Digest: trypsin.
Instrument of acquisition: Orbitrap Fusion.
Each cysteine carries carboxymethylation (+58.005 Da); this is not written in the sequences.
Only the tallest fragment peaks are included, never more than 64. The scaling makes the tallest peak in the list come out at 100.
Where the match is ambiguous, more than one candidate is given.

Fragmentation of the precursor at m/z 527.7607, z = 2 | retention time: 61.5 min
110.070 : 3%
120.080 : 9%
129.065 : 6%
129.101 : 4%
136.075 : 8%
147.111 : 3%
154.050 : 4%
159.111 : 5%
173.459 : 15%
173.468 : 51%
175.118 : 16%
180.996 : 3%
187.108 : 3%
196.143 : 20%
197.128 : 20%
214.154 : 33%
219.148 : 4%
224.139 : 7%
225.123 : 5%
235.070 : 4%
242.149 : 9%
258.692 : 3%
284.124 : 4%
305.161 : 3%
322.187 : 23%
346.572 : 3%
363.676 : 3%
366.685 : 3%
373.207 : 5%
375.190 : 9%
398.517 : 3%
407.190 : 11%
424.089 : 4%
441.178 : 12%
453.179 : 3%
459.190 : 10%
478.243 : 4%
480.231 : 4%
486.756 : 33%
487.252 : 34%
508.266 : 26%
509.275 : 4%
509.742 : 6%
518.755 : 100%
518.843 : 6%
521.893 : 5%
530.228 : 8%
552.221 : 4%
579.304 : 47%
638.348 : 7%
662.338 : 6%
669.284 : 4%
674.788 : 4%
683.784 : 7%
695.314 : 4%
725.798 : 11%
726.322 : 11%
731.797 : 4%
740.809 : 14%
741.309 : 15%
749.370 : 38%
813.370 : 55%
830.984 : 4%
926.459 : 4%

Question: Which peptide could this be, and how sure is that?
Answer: QISM[+15.9949]AWFR, probability 99%

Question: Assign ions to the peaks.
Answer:
120.080  imm. F
175.118  y1
214.154  a2
224.139  b2-H2O
225.123  b2-NH3
242.149  b2
305.161  y2-NH3
322.187  y2
363.676  y5++
375.190  y6-CH4SO++
407.190  y6++
459.190  b4-NH3
508.266  y3
518.755  precursor-H2O++
530.228  b5-NH3
579.304  y4
662.338  y5-CH4SO
749.370  y6-CH4SO
813.370  y6
926.459  y7